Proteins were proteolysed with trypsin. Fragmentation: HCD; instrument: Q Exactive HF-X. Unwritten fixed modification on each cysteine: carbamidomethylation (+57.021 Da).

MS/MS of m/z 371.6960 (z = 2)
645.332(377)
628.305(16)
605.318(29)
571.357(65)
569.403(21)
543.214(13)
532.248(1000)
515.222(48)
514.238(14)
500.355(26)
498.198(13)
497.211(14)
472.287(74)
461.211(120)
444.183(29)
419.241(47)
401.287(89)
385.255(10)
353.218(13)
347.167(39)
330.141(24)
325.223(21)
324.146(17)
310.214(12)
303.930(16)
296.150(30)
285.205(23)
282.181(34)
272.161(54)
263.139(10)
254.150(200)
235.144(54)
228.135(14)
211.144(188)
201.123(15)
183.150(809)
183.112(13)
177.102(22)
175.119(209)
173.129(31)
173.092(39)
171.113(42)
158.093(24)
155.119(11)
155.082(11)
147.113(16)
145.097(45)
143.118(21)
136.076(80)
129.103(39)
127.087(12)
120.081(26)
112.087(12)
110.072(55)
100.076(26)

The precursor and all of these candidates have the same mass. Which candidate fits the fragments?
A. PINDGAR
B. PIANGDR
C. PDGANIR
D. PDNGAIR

B fits best.

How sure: almost certain
Assignments: 112.087: immonium R-NH3, 158.093: y1-NH3, 175.119: y1, 183.150: a2, 211.144: b2, 282.181: b3, 330.141: y3-NH3, 347.167: y3, 444.183: y4-NH3, 461.211: y4, 514.238: y5-H2O, 515.222: y5-NH3, 532.248: y5, 628.305: y6-NH3, 645.332: y6